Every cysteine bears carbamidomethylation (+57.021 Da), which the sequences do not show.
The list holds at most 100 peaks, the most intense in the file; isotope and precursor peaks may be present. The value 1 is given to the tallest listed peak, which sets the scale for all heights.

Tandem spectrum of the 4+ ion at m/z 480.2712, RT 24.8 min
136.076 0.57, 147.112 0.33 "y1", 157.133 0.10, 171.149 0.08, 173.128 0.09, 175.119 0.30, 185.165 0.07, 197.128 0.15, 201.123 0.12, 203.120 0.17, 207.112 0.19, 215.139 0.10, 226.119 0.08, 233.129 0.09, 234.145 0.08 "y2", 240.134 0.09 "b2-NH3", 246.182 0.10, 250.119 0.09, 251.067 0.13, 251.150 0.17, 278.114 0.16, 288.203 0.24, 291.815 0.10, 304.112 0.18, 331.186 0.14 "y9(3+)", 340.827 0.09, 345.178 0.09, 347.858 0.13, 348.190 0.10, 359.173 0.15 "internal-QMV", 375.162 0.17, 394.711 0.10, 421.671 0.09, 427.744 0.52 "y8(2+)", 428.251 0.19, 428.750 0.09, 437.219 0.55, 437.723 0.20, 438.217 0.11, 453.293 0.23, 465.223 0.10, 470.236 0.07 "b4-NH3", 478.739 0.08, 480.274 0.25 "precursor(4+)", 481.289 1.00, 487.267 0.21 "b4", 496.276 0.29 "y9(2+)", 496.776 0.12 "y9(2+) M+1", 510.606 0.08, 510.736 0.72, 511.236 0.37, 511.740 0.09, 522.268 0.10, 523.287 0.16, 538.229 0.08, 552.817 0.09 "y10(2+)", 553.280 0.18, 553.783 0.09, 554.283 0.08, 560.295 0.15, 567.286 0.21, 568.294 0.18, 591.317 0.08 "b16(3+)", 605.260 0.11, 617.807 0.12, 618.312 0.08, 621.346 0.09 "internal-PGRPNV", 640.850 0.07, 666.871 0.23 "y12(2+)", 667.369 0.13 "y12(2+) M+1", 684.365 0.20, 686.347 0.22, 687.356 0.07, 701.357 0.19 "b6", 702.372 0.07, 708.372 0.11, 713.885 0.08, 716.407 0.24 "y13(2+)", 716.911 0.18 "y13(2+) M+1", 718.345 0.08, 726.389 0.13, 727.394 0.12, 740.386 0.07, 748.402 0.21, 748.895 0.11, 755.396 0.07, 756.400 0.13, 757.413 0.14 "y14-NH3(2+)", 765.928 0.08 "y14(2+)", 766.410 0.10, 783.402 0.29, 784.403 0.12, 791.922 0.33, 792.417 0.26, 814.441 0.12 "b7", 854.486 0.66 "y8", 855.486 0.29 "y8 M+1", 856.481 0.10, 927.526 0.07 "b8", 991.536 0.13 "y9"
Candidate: KQMVVDILHPGRPNVSK
Est. probability: 99%
Other contenders: n/a
Chemical formula: C84H144N26O23S; Bonds covered: 9 of 16; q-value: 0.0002

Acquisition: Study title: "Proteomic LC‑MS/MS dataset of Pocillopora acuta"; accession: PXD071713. The sample comes from Pocillopora acuta. Experimental condition: material: whole larvae (pool of 10); time: stage 4 settler. Enzyme: trypsin. Fragmentation by HCD; spectra measured on Q Exactive HF.